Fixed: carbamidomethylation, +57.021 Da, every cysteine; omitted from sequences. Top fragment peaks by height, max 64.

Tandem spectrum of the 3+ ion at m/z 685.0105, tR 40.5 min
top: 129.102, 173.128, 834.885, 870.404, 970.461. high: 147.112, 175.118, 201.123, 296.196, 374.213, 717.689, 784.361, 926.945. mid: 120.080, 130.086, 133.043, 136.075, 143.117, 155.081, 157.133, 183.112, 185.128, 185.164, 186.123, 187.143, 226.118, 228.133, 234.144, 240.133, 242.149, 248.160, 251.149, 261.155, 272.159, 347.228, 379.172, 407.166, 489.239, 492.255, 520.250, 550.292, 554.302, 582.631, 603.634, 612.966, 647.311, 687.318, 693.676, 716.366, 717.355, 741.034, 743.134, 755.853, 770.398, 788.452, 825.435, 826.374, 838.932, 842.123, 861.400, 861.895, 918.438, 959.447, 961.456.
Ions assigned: 157.133 = LA-28 internal; 173.128 = a2; 175.118 = y1; 183.112 = b2-18; 185.128 = LA internal; 201.123 = b2; 228.133 = NL internal; 272.159 = SLA internal; 296.196 = b3-18; 374.213 = y3; 489.239 = y4; 647.311 = y18^3+; 687.318 = y12^2+; 716.366 = y6; 755.853 = y13^2+; 784.361 = y14^2+; 826.374 = y15-17^2+; 834.885 = y15^2+; 861.400 = y16-18^2+; 861.895 = y16-17^2+; 870.404 = y16^2+; 918.438 = y17-17^2+; 926.945 = y17^2+; 959.447 = y9; 961.456 = y18-18^2+; 970.461 = y18^2+
Possible sequences:
1) ISLATGHREEGGENLDQAR: high, 99%
Calculated mass: 2051.9984 Da
Mass error: +5.5 ppm
Source protein: Annexin A6 (ANXA6, P08133)
Species: Homo sapiens
Observed mass: 2052.010 Da
Order not fixed by the main ion series: R8-E10, G11-E13, N14-L15, Q17-A18

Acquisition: The biological material was derived from Homo sapiens. Recorded for this sample: clinical group: histologically normal; time: fetal; material: liver; extract: basic reversed-phase peptide fractionation; method: basic reversed-phase fractionation, LTQ Orbitrap Elite; fraction: 02. The technique used to fragment the peptides was HCD.